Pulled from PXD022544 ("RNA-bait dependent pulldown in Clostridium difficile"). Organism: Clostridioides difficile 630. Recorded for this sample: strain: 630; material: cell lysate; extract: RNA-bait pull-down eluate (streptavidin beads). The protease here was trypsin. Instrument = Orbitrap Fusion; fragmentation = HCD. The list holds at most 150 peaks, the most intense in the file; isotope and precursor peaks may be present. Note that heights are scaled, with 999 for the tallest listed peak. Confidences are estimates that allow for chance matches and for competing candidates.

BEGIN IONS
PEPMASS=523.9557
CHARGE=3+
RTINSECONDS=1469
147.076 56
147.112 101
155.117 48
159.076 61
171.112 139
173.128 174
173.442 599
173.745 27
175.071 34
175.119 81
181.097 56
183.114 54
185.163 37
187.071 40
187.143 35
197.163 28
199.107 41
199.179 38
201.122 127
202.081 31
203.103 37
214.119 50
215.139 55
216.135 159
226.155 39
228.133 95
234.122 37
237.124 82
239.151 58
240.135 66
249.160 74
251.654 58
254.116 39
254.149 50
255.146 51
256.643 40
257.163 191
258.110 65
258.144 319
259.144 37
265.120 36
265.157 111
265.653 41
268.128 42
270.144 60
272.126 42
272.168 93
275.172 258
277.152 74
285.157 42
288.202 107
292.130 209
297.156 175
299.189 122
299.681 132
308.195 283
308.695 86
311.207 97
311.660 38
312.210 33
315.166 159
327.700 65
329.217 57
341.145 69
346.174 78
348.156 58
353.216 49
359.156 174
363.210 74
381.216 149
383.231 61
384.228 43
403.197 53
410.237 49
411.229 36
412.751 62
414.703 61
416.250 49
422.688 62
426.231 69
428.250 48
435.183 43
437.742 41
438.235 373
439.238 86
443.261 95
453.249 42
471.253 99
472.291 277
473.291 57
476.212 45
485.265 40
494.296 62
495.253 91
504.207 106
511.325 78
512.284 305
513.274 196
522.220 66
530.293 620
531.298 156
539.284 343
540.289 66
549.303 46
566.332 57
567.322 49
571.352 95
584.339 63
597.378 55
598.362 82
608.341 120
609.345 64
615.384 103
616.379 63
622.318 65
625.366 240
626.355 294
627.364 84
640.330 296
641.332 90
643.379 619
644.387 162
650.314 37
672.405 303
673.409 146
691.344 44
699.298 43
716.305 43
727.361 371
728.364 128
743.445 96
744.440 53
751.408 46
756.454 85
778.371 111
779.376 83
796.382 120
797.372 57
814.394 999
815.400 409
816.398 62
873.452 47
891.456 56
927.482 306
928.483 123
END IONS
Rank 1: SKLNSIISSTTYQK (near certain)
Modified residues: none
Chemical formula: C68H116N18O24
Theoretical neutral mass: 1568.8410 Da
Intensity explained: 58%
Cleavages seen: 12 of 13
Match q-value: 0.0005
From protein: Endonuclease MutS2 (mutS2, Q189Q3)
Position in protein: 170-183
Taxon: Clostridioides difficile
Precursor neutral mass: 1568.845 Da
Marked peaks:
mz,ion
814.394,y7
530.293,b5
643.379,b6
815.400,y7 M+1
438.235,y3
727.361,y6
539.284,y4
258.144,y2-NH3
927.482,y8
512.284,b5-H2O
640.330,y5
626.355,b6-NH3
275.172,y2
625.366,b6-H2O
292.130,int(YQ)
513.274,b5-NH3
257.163,y2-H2O
297.156,int(LNS-H2O)
173.128,int(SI-CO)
644.387,b6 M+1
315.166,int(LNS)
216.135,b2
531.298,b5 M+1
728.364,y6 M+1
201.122,int(SI)
928.483,y8 M+1
796.382,y7-H2O
615.384,a6
147.112,y1
311.207,b3-H2O
443.261,b4
228.133,int(LN)
641.332,y5 M+1
439.238,y3 M+1
756.454,b7
627.364,b6-NH3 M+1
237.124,int(TY-CO)
426.231,b4-NH3
540.289,y4 M+1
622.318,y5-H2O
816.398,y7 M+2
270.144,y4++
329.217,b3
797.372,y7-NH3
147.076,int(SS-CO)
183.114,int(SI-H2O)
428.250,int(LNSI)
265.653,b5++
199.107,b2-NH3
256.643,b5-H2O++
311.660,y5-H2O++
203.103,int(TT)
265.120,int(TY)
175.071,int(SS)
312.210,b3-H2O M+1
202.081,int(NS)